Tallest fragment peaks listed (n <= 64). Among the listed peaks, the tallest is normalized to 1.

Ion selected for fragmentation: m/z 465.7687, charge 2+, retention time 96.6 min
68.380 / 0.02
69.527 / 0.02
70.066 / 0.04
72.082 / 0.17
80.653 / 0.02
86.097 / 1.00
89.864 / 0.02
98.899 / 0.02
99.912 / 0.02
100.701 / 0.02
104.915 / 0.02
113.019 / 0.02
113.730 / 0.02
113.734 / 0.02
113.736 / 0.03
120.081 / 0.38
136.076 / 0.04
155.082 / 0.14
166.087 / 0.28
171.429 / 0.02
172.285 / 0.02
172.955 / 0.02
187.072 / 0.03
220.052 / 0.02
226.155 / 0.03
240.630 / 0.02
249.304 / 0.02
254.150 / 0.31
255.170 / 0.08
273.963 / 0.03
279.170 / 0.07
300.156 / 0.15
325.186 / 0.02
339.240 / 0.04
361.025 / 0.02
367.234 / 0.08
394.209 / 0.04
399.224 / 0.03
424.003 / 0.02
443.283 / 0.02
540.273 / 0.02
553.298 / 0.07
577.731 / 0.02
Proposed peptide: ADIVPGVLF (firm, 99%)
PTMs: none; Molecular formula: C45H71N9O12; Theoretical neutral mass: 929.5222 Da; Error: +0.7 ppm; Bond coverage: 6 of 8; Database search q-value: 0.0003; Protein: RuvB-like 2 (ruvbl2, A0A1Q9CDF5); Protein positions: 1939-1947; Measured neutral mass: 929.523 Da; Residues the ladder does not order: A1-D2, P5-G6
Fragment assignments: 70.066 (immonium P); 72.082 (immonium V); 86.097 (immonium L/I); 120.081 (immonium F); 155.082 (int(PG)); 166.087 (y1); 187.072 (b2); 254.150 (int(VPG)); 279.170 (y2); 300.156 (b3); 367.234 (int(IVPG)); 399.224 (b4); 553.298 (b6)

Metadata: Enzyme: trypsin. MS used: Q Exactive.